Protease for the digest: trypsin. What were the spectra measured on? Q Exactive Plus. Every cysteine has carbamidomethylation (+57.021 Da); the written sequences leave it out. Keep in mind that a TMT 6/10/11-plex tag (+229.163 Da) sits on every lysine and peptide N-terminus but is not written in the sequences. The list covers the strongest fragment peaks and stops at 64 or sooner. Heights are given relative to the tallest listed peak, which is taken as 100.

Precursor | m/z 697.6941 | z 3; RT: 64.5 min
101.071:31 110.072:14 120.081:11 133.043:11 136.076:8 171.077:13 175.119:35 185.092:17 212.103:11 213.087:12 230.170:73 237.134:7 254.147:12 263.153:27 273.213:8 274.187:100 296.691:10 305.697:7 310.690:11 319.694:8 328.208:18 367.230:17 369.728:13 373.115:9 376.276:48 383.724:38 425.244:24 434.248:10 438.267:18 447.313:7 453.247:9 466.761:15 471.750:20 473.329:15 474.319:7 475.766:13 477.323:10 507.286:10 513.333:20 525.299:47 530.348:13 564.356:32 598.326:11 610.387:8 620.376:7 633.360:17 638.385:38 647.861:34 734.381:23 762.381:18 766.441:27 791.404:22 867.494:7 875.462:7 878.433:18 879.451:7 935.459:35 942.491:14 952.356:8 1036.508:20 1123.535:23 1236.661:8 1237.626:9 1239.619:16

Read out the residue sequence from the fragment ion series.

Precursor record: m/z 697.6941 | charge 3+ | neutral mass 2090.060 Da.

y ions in order from the C-terminus, measured from water plus a proton (19.018):
y1 175.119: +156.101 = R
y2 274.187: +99.068 = V
y? 734.381: +460.194 = an open gap
y? 791.404: +57.023 = G
y? 878.433: +87.029 = S
y? 935.459: +57.026 = G
y? 1036.508: +101.049 = T
y? 1123.535: +87.027 = S
From the last y ion to the intact peptide (MH+): 967.53 = an open gap

b series (read from the N-terminus; start 1.007, a proton):
b1 367.230: +366.223 = H with the terminal +229.16
b2 438.267: +71.037 = A
b3 525.299: +87.032 = S
b4 638.385: +113.086 = L/I
b5 766.441: +128.056 = Q
b6 867.494: +101.053 = T

The complement of y 1123.535 lies 101.05 from b 867.494: T

These singly charged ions give only part of the sequence: HASLQTTSTGSG[460.194]VR. Any L could be I.

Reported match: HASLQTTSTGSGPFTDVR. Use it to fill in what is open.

PFTD accounts for the 460.194 gap (calc. 460.196).
Peptide mass: 2090.060 Da (calculated).

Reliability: near certain, 99%
Fragment matches:
| m/z | ion |
|---|---|
| 101.071 | immonium Q |
| 110.072 | immonium H |
| 120.081 | immonium F |
| 175.119 | y1 |
| 230.170 | tag ion |
| 254.147 | b3-H2O(2+) |
| 263.153 | b3(2+) |
| 274.187 | y2 |
| 310.690 | b4-H2O(2+) |
| 319.694 | b4(2+) |
| 367.230 | b1 |
| 383.724 | b5(2+) |
| 425.244 | b6-H2O(2+) |
| 434.248 | b6(2+) |
| 438.267 | b2 |
| 475.766 | b7-H2O(2+) |
| 507.286 | b3-H2O |
| 525.299 | b3 |
| 610.387 | a4 |
| 620.376 | b4-H2O |
| 638.385 | b4 |
| 734.381 | y6 |
| 766.441 | b5 |
| 791.404 | y7 |
| 867.494 | b6 |
| 878.433 | y8 |
| 935.459 | y9 |
| 1036.508 | y10 |
| 1123.535 | y11 |